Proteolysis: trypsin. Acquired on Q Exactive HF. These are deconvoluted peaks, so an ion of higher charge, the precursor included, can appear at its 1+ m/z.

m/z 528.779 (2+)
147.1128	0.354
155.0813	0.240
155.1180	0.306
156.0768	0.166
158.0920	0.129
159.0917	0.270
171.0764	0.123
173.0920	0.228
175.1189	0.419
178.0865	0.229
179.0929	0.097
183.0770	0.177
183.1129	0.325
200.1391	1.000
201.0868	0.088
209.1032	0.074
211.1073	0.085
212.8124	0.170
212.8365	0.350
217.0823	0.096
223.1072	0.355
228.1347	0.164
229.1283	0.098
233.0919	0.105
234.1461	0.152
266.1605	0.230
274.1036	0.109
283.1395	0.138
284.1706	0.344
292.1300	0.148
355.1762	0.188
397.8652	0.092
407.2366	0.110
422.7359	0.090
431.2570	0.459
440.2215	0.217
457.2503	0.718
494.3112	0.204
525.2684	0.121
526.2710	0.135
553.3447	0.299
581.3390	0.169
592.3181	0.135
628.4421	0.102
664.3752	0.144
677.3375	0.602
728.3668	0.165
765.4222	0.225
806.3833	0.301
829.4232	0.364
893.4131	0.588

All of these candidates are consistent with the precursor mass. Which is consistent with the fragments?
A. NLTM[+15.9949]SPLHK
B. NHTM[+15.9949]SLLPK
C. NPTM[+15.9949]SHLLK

Answer: A

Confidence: near certain
Assignments:
147.1128 → y1
284.1706 → y2
494.3112 → y4
581.3390 → y5
728.3668 → y6
829.4232 → y7
228.1347 → b2
266.1605 → y2-H2O
664.3752 → y6-CH4SO
765.4222 → y7-CH4SO
211.1073 → b2-NH3
893.4131 → b8-NH3
200.1391 → a2